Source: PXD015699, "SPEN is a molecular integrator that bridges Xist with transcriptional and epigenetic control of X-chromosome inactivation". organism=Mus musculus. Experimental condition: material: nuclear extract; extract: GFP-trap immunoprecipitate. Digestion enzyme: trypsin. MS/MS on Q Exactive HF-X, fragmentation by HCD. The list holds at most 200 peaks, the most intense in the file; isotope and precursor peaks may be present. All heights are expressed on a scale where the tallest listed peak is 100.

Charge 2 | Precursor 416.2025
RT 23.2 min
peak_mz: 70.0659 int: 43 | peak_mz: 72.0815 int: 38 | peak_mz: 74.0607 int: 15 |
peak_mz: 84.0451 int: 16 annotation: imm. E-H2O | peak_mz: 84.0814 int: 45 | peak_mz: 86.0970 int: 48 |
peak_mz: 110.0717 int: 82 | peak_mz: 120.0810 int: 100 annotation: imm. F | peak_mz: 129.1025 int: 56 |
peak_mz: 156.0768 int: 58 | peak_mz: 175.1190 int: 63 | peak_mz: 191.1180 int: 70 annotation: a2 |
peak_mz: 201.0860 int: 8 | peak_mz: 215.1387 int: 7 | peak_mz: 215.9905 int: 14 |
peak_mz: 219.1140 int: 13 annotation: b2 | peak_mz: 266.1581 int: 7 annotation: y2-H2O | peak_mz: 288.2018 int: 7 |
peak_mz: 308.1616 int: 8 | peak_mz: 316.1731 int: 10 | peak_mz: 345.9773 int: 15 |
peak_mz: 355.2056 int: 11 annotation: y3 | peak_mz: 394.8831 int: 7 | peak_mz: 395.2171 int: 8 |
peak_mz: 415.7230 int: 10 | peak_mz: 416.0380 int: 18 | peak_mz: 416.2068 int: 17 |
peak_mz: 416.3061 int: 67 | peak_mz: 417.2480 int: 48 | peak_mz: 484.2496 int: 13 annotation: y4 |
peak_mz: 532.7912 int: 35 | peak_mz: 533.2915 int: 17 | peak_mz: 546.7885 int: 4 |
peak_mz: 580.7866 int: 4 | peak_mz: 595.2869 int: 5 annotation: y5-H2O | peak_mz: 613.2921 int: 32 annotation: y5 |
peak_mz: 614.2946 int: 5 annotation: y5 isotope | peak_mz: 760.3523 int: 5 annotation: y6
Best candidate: AFEEAEK(+8) - medium, 80%; or something unlisted - very low, 20%
Observed mass: 830.390 Da